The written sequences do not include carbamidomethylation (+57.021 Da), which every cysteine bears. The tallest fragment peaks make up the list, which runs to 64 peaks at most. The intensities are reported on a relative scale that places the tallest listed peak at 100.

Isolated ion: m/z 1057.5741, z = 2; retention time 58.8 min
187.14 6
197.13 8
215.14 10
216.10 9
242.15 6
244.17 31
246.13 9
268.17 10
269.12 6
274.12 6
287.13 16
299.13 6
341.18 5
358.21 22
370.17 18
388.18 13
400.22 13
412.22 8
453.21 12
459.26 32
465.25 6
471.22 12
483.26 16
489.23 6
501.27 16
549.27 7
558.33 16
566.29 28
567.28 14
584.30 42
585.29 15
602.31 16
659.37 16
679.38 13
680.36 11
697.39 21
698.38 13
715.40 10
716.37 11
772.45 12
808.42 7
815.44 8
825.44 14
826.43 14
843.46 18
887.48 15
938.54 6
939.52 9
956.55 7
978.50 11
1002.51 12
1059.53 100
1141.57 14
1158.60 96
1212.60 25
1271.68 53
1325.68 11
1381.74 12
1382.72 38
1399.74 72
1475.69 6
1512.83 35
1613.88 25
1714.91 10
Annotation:
- y2 +PK, 244.17
- y3 +N, 358.21
- y4 +T, 459.26
- y5 +V, 558.33
- y6 +T, 659.37
- y7 +L, 772.45
- y8 +D, 887.48
- y9 +D, 1002.51
- y10 +G, 1059.53
- y11 +V, 1158.60
- y12 +I, 1271.68
- y13 +Q, 1399.74
- y14 +I, 1512.83
- y15 +T, 1613.88
- b2 +IT, 215.14
- b4 +AN, 400.22
- b5 +T, 501.27
- b6 +T, 602.31
- b7 +I, 715.40
- b8 +Q, 843.46
- y3-NH3, 341.18
- y11-NH3, 1141.57
- y13-H2O, 1381.74
- y13-NH3, 1382.72
- b2-H2O, 197.13
- b3-H2O, 268.17
- b5-H2O, 483.26
- b6-H2O, 584.30
- b7-H2O, 697.39
- b7-NH3, 698.38
- b8-H2O, 825.44
- b8-NH3, 826.43
- b9-NH3, 939.52
- a2, 187.14
- internal NT, 216.10
- internal IQ, 242.15
- internal TAN-H2O, 269.12
- internal TAN, 287.13
- internal TANT, 388.18
- internal VTNP, 412.22
Top candidate: ITANTTIQIVGDDLTVTNPK
Probability: 0.99
Elemental formula: C91H156N24O33; Calculated mass: 2113.1267 Da; Explained intensity: 77%; Backbone bonds with an ion: 16 of 19; Source protein: Enolase (PSYICH_LOCUS12029, A0A9P0GK15); Position in protein: 374-393; Precursor neutral mass: 2113.134 Da

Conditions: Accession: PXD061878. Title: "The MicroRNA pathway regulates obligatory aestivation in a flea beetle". Material from Psylliodes chrysocephalus was analysed. Conditions of this sample: material: whole body, adult females (pool of 4). The proteins were cleaved with trypsin. Fragmentation: HCD; instrument: Q Exactive.